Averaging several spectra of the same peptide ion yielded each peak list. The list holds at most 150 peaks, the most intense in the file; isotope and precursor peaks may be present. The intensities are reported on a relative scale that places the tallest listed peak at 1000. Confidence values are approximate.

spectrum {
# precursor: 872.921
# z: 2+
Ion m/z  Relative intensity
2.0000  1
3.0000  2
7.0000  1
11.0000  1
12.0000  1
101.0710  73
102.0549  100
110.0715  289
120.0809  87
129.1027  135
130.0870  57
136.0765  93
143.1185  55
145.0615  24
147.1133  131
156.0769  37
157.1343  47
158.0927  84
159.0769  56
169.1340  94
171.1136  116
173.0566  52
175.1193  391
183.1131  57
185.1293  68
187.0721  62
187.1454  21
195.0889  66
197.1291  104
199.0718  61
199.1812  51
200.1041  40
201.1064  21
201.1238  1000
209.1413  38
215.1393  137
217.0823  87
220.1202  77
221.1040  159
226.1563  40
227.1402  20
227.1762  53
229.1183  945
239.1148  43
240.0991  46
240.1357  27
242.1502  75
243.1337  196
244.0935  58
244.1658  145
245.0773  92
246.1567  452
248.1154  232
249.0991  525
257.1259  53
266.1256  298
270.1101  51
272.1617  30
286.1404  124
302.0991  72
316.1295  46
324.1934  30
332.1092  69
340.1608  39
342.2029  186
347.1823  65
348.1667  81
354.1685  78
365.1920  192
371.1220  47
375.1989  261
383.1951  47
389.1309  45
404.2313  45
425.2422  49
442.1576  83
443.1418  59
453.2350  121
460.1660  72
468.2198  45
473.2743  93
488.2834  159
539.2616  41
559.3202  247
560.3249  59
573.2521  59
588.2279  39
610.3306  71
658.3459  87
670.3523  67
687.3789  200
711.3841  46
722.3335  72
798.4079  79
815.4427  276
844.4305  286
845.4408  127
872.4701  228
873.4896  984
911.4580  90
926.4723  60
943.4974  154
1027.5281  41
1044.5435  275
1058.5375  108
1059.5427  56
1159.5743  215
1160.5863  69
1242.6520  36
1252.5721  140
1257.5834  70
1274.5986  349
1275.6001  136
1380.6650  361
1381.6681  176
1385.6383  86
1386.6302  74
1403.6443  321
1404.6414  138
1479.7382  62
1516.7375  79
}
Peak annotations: 175.1193 -> y1 | 246.1567 -> y2 | 375.1989 -> y3 | 488.2834 -> y4 | 559.3202 -> y5 | 687.3789 -> y6 | 815.4427 -> y7 | 943.4974 -> y8 | 1044.5435 -> y9 | 1159.5743 -> y10 | 1274.5986 -> y11 | 1403.6443 -> y12 | 1516.7375 -> y13 | 229.1183 -> b2 | 342.2029 -> b3 | 158.0927 -> y1-NH3 | 670.3523 -> y6-NH3 | 798.4079 -> y7-NH3 | 926.4723 -> y8-NH3 | 1027.5281 -> y9-NH3 | 1385.6383 -> y12-H2O | 324.1934 -> b3-H2O | 453.2350 -> b4-H2O | 201.1238 -> a2 | 157.1343 -> int(AL-CO) | 185.1293 -> int(AL) | 199.0718 -> int(DT-H2O) | 199.1812 -> int(LL-CO) | 200.1041 -> int(QA) | 215.1393 -> int(LE-CO) | 217.0823 -> int(DT) | 227.1762 -> int(LL) | 243.1337 -> int(LE) | 245.0773 -> int(ED) | 257.1259 -> int(QQ) | 332.1092 -> int(DDT) | 460.1660 -> int(DDTQ) | 101.0710 -> Q immonium | 102.0549 -> E immonium | 560.3249 -> y5 M+1 | 1160.5863 -> y10 M+1 | 1275.6001 -> y11 M+1 | 1386.6302 -> y12-H2O M+1 | 1404.6414 -> y12 M+1
Proposed sequence: DLLEDDTQQQALEAR - confident, 99%
Modifications: none
Elemental formula: C71H117N21O30
Intensity explained: 50%
Bond coverage: 13 of 14
Protein match: GTP 3',8-cyclase (moaA, P30745)
Taxon: Escherichia coli
Order taken from the database: D1-L2

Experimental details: The biological source of the sample is Escherichia coli. Precursor fragmentation: HCD.